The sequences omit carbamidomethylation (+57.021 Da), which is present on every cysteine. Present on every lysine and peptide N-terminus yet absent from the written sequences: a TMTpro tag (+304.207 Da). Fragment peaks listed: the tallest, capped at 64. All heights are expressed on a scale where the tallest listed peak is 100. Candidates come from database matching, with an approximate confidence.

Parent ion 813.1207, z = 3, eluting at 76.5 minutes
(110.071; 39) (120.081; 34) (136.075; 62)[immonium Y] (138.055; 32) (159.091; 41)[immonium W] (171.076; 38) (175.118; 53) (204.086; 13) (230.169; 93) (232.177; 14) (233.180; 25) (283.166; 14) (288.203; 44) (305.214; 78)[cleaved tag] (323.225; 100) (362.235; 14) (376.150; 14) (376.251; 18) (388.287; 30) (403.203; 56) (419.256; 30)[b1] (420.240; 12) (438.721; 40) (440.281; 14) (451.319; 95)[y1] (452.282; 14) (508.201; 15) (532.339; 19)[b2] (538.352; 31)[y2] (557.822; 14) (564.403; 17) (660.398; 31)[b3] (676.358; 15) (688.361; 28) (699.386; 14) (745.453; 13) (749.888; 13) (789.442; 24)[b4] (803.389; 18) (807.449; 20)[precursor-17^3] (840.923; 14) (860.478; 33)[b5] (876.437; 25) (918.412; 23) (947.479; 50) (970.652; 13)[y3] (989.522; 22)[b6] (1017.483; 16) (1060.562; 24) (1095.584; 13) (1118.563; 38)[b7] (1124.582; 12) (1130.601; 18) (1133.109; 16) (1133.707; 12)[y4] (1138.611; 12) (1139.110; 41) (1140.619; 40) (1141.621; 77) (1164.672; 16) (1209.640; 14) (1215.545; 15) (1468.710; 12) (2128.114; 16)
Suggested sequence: NLQEAEEWYKSK (near certain, 99%)
Chemical formula: C92[13C]21H176N20[15N]6O32
Mass error: -2.8 ppm
Matched intensity: 29%
Order taken from the database: none

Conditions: The sample was prepared from Homo sapiens. Protease for the digest: trypsin. How were the spectra acquired? On Orbitrap Exploris 480, using HCD.